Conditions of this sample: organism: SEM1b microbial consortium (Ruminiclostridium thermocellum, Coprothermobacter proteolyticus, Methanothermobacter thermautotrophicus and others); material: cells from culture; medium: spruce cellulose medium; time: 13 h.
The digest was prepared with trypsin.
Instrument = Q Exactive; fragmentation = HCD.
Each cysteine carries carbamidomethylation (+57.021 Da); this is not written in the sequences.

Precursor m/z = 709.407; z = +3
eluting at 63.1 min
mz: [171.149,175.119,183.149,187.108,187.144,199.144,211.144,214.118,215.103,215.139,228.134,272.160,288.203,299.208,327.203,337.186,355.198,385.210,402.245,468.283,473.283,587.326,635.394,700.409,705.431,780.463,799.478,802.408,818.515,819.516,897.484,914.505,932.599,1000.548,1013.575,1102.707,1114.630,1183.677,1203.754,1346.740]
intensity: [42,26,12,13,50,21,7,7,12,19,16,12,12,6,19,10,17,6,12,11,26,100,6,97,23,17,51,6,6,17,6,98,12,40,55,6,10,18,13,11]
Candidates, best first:
- VVGGLSGPLYGIVN(deam)VLNANIR (99%)
PTMs: deamidation on N14
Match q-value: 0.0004
Source protein: Large ribosomal subunit protein uL10 (rplJ, L7VLC4)
Protein positions: 168-188
Neutral mass: 2125.199 Da
Peak labels: 171.149 [a(2)] | 175.119 [y(1)] | 183.149 [int(PL-CO)] | 187.108 [int(VN(deam)-CO)] | 199.144 [b(2)] | 211.144 [int(PL)] | 214.118 [int(VGG)] | 215.103 [int(VN(deam))] | 228.134 [int(LN)] | 288.203 [y(2)] | 327.203 [int(VLN)] | 355.198 [int(LSGP)] | 385.210 [int(GIVN(deam))] | 402.245 [y(3)] | 473.283 [y(4)] | 587.326 [y(5)] | 700.409 [y(6)] | 780.463 [b(9)] | 799.478 [y(7)] | 897.484 [y(8)-NH3] | 914.505 [y(8)] | 1000.548 [b(11)] | 1013.575 [y(9)] | 1183.677 [y(11)] | 1346.740 [y(12)]